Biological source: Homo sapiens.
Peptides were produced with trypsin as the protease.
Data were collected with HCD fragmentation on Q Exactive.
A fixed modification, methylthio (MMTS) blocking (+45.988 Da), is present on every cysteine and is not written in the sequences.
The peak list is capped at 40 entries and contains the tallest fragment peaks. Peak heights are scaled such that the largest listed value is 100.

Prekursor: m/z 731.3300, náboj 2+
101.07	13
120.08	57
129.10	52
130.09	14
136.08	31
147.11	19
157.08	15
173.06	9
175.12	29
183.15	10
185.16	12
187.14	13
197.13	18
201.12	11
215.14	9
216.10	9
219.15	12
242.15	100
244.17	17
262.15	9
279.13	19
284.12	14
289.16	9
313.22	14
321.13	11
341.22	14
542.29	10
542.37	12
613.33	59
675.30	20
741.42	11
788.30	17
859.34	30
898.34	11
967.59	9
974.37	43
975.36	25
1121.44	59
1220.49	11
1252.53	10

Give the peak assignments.
* 175.12 = y1 +R
* 788.30 = y6
* 859.34 = y7 +A
* 974.37 = y8 +N[Deamidated]
* 1121.44 = y9 +F
* 1220.49 = y10 +V
* 242.15 = b3 +GAI
* 341.22 = b4 +V
* 101.07 = a2
* 313.22 = a4
* 120.08 = imm F

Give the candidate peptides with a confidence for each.
GAIVFN[Deamidated]ATSEFCR 99%

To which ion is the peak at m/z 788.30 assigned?
Ion: y6. m/z: 788.30. Corresponds to the last 6 residues (TSEFCR), charge 1+.

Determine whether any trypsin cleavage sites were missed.
None present.

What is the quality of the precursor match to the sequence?
By calculation the m/z is 731.3287, which means an error of +1.8 ppm.